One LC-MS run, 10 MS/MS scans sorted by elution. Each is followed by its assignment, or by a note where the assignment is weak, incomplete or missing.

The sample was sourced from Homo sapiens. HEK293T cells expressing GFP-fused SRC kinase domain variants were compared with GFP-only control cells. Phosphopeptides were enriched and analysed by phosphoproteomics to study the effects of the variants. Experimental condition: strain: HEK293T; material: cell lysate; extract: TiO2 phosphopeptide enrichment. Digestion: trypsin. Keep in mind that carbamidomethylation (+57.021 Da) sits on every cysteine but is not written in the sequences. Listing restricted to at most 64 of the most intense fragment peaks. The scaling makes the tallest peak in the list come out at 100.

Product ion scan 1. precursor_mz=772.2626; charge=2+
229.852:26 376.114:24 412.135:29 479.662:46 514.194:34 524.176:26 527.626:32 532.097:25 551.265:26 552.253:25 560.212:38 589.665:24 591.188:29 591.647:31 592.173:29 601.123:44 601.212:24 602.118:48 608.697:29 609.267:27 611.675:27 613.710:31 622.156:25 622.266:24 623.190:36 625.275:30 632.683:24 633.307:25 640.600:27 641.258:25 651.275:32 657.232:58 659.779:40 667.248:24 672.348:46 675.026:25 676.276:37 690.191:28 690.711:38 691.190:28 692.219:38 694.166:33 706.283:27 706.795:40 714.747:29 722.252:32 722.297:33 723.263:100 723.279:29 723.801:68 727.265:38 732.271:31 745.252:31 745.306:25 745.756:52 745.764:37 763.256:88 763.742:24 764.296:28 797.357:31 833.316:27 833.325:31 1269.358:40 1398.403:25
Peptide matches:
- DDSHS(+79.97)AEDSEDEK (75%)
- DDS(+79.97)HSAEDSEDEK (15%)
The doubt is over which residue is modified.
Interpreted peaks (top candidate): 722.297 -> y6, 613.710 -> y10++, 657.232 -> y11++, 714.747 -> y12++, 622.156 -> b5, 833.316 -> y7-H2O, 524.176 -> b5-H3PO4, 690.191 -> b12-H2O++, 723.263 -> parent-H3PO4++, 763.256 -> parent-H2O++, 763.742 -> parent-NH3++

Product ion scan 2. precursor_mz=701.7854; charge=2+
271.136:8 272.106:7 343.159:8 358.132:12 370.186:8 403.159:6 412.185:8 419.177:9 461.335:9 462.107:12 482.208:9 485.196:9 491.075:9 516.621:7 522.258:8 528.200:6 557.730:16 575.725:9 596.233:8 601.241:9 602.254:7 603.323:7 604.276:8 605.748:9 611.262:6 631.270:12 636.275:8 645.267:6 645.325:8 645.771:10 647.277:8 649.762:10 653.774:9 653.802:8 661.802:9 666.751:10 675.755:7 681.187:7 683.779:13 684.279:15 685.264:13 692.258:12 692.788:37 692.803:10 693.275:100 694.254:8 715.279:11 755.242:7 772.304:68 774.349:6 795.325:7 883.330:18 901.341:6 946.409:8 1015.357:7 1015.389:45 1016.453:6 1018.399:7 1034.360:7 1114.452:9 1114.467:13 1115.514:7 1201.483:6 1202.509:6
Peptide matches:
- NSSVNEGSTY(+79.97)HK (99%)
Interpreted peaks: 715.279 -> y5, 772.304 -> y6, 901.341 -> y7, 1015.389 -> y8, 1114.452 -> y9, 557.730 -> y9++, 1201.483 -> y10, 601.241 -> y10++, 631.270 -> b6, 883.330 -> y7-H2O, 485.196 -> b5-NH3, 693.275 -> parent-NH3++, 343.159 -> int(VNE)

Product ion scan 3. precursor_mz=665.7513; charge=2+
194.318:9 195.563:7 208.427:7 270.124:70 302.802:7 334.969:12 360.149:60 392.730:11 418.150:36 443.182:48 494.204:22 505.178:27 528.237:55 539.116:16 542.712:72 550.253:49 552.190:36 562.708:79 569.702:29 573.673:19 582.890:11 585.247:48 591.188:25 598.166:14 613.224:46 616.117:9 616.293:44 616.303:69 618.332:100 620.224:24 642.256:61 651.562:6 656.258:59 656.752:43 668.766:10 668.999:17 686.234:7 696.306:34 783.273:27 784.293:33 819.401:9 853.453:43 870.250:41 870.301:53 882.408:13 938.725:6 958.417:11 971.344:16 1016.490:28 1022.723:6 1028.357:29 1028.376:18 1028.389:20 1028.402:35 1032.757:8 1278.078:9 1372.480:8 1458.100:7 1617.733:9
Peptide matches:
- SSQGTSYDSY(+79.97)R (85%)
- SSQGTSY(+79.97)DSYR (10%)
The doubt is over which residue is modified.
Interpreted peaks (top candidate): 418.150 -> y2, 505.178 -> y3, 783.273 -> y5, 870.301 -> y6, 971.344 -> y7, 1028.376 -> y8, 360.149 -> b4, 569.702 -> y9-H2O++, 613.224 -> y10-H2O++, 443.182 -> b5-H2O, 656.752 -> parent-H2O++

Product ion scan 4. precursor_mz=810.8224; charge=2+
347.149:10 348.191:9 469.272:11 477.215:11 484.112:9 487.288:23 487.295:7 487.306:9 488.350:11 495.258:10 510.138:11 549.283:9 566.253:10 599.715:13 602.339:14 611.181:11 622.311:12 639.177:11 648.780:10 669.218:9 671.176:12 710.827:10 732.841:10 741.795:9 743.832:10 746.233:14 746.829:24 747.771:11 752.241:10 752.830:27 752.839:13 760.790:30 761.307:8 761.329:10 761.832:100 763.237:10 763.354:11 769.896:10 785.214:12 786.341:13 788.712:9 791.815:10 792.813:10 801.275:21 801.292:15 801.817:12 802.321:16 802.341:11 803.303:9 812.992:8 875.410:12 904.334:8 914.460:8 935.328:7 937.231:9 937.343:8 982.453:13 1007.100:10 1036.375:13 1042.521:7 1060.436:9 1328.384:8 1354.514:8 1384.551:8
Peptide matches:
- HEY(+79.97)ELNST(+79.97)PDKK (60%)
- HEY(+79.97)ELNS(+79.97)TPDKK (25%)
The doubt is over which residue is modified.
Interpreted peaks (top candidate): 487.288 -> y4, 982.453 -> y8, 1354.514 -> y10, 510.138 -> b3, 639.177 -> b4, 469.272 -> y4-H2O, 935.328 -> b7-H2O, 1036.375 -> b8-H3PO4, 611.181 -> a4, 761.832 -> parent-H3PO4++, 801.817 -> parent-H2O++, 802.321 -> parent-NH3++

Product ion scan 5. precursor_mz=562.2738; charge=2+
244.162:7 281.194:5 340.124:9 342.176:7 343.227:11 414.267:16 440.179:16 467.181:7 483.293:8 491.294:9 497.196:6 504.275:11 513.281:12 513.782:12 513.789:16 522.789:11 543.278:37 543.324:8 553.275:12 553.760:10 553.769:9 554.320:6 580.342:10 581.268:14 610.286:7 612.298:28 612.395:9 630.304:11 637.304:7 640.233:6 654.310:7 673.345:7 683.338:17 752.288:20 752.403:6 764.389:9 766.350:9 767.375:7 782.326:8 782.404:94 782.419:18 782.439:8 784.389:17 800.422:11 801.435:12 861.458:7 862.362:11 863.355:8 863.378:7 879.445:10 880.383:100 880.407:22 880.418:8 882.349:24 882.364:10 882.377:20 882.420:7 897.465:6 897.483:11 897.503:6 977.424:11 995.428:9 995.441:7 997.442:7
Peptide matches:
- KLTAS(+79.97)PSDPK (98%)
Interpreted peaks: 244.162 -> y2, 543.278 -> y5, 882.364 -> y8, 995.441 -> y9, 414.267 -> b4, 581.268 -> b5, 880.383 -> b8, 977.424 -> b9, 612.298 -> y6-H3PO4, 683.338 -> y7-H3PO4, 342.176 -> y7-H3PO4++, 784.389 -> y8-H3PO4, 897.465 -> y9-H3PO4, 483.293 -> b5-H3PO4, 580.342 -> b6-H3PO4, 782.404 -> b8-H3PO4, 862.362 -> b8-H2O, 863.355 -> b8-NH3, 879.445 -> b9-H3PO4, 513.281 -> parent-H3PO4++, 553.275 -> parent-H2O++, 553.760 -> parent-NH3++, 513.782 -> parent-H3PO4++ 13C

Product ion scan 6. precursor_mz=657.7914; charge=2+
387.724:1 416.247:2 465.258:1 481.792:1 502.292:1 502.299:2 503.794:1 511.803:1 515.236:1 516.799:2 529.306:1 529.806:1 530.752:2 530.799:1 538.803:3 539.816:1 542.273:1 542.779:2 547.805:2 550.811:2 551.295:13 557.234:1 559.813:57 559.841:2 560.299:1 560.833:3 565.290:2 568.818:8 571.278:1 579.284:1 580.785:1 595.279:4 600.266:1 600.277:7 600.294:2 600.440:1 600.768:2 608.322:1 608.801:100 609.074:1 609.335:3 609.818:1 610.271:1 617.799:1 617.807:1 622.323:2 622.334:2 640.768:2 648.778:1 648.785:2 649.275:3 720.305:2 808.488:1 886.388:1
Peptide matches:
- DGLPRT(+79.97)PS(+79.97)RR (90%)
Interpreted peaks: 595.279 -> y4, 600.277 -> y9++, 720.305 -> b6, 551.295 -> y9-H3PO4++, 622.334 -> b6-H3PO4, 886.388 -> b8-H3PO4, 608.801 -> parent-H3PO4++, 648.785 -> parent-H2O++, 649.275 -> parent-NH3++

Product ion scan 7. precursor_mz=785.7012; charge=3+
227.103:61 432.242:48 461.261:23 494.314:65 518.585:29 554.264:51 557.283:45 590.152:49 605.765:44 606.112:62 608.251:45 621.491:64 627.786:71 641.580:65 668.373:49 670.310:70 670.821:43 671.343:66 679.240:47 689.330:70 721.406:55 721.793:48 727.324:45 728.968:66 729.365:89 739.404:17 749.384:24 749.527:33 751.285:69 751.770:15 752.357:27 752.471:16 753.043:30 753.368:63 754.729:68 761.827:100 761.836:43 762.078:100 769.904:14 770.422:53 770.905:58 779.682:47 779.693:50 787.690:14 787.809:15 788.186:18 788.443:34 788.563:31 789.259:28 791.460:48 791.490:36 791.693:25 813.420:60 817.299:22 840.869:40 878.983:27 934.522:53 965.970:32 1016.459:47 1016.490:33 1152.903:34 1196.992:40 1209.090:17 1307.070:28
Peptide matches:
- TRS(+79.97)PKS(+79.97)PTPVKPTEPCTPSK (40%)
- T(+79.97)RS(+79.97)PKSPTPVKPTEPCTPSK (40%)
- T(+79.97)RSPKS(+79.97)PTPVKPTEPCTPSK (5%)
The doubt is over which residue is modified.
Interpreted peaks (top candidate): 432.242 -> y4, 689.330 -> y6, 1016.459 -> y9, 769.904 -> y14++, 965.970 -> y17++, 817.299 -> b6, 670.310 -> b11++, 557.283 -> b10-H3PO4++, 753.043 -> parent-H3PO4+++, 779.693 -> parent-H2O+++

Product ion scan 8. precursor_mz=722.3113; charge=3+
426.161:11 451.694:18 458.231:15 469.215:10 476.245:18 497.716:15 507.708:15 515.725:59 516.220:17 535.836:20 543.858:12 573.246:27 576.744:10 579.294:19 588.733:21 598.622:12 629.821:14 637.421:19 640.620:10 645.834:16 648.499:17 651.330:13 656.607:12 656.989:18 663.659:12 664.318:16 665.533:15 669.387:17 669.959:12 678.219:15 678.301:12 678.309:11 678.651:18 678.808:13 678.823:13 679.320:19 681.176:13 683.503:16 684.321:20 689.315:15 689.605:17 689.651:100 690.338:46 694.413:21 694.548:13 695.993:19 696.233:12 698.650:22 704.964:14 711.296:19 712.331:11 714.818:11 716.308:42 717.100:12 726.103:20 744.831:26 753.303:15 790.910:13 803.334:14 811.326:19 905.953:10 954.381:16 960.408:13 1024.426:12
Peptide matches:
- ASSSGPRS(+79.97)PLDQRS(+79.97)PYGSR (55%)
- ASSSGPRS(+79.97)PLDQRSPY(+79.97)GSR (15%)
- ASSS(+79.97)GPRSPLDQRS(+79.97)PYGSR (5%)
- something else (25%)
The doubt is over which residue is modified.
Interpreted peaks (top candidate): 579.294 -> y5, 451.694 -> y7++, 515.725 -> y8++, 573.246 -> y9++, 678.309 -> y11++, 960.408 -> y16++, 753.303 -> y12-NH3++, 712.331 -> b8-H3PO4, 744.831 -> b14-H3PO4++, 689.651 -> parent-H3PO4+++, 716.308 -> parent-H2O+++, 678.808 -> y11++ 13C

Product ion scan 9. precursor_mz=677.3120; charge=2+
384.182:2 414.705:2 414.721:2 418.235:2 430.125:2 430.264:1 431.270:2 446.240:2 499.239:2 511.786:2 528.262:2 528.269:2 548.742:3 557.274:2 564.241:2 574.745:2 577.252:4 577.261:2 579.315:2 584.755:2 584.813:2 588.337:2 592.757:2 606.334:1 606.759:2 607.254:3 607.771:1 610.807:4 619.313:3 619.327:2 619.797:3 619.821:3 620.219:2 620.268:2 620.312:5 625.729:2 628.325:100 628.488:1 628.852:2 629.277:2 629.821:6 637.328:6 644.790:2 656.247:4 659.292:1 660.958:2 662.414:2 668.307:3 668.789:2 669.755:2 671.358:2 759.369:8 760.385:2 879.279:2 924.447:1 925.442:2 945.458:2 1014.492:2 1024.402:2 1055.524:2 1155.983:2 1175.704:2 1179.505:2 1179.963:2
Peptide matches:
- SLGGIS(+79.97)PSEDRR (90%)
Interpreted peaks: 446.240 -> y3, 759.369 -> y6, 548.742 -> y9++, 577.252 -> y10++, 1179.505 -> b11, 557.274 -> y4-H2O, 414.705 -> y7-H3PO4++, 1055.524 -> y10-H3PO4, 528.262 -> y10-H3PO4++, 584.813 -> y11-H3PO4++, 925.442 -> b10-H3PO4, 628.325 -> parent-H3PO4++, 668.307 -> parent-H2O++, 668.789 -> parent-NH3++

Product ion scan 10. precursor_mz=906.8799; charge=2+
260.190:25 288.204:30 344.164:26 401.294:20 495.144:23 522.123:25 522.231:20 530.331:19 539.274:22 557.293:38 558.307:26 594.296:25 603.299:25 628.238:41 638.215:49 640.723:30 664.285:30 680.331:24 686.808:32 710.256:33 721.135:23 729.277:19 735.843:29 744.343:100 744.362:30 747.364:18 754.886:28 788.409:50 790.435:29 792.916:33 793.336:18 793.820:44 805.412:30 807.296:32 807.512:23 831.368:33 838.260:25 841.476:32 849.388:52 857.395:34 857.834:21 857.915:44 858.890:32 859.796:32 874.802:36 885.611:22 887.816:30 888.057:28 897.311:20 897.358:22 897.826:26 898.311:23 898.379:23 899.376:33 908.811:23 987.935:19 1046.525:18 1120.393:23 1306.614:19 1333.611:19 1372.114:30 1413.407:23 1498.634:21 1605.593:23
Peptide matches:
- EVNS(+79.97)QEEEEEELLR (90%)
Interpreted peaks: 288.204 -> y2, 401.294 -> y3, 530.331 -> y4, 788.409 -> y6, 638.215 -> b5, 686.808 -> y11-H3PO4++, 898.379 -> parent-NH3++